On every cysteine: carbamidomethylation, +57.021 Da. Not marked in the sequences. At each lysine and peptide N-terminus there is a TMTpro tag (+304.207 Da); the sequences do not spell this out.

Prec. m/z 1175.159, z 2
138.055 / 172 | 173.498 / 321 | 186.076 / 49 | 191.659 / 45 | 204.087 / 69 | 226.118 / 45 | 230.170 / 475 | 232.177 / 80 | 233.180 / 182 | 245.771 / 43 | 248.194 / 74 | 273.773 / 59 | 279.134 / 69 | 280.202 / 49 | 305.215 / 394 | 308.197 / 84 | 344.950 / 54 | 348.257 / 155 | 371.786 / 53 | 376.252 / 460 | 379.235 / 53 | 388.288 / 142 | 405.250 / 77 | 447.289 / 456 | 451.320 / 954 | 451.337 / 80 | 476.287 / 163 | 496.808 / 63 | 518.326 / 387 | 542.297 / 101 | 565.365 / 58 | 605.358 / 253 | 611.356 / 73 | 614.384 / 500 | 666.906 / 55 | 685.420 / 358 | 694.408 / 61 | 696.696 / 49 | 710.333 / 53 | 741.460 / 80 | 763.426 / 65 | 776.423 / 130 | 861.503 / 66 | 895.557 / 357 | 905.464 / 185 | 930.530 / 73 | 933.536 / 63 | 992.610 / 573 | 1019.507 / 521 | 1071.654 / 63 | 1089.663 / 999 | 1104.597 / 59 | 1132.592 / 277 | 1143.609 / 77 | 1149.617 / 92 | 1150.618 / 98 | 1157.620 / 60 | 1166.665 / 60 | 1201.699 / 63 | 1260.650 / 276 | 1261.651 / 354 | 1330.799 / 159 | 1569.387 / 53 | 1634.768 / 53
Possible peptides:
1. AAASGNENIQPPPLAYK, very strong, 99%
Modified residues: only the fixed ones
Calculated monoisotopic mass: 2348.2985 Da
Intensity explained: 71%
Cleavages seen: 14 of 16
Ion assignments:
y_7: 1089.663
y_1: 451.320
y_6: 992.610
b_8: 1019.507
y_2: 614.384
b_1: 376.252
b_2: 447.289
intact tag: 305.215
b_3: 518.326
y_3: 685.420
y_5: 895.557
b_10 M+1: 1261.651
b_9: 1132.592
b_10: 1260.650
b_4: 605.358
b_7: 905.464
int. PPPLA: 476.287
y_9: 1330.799
a_1: 348.257
b_6: 776.423
int. PPLAY: 542.297
int. PPL: 308.197
int. PPPL: 405.250
a_9: 1104.597
int. PPLA: 379.235
int. QP: 226.118

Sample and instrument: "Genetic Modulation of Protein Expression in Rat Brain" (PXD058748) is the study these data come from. Source species: Rattus norvegicus. The sample: material: whole brain. Enzyme: trypsin. Fragmentation: HCD; instrument: Orbitrap Fusion.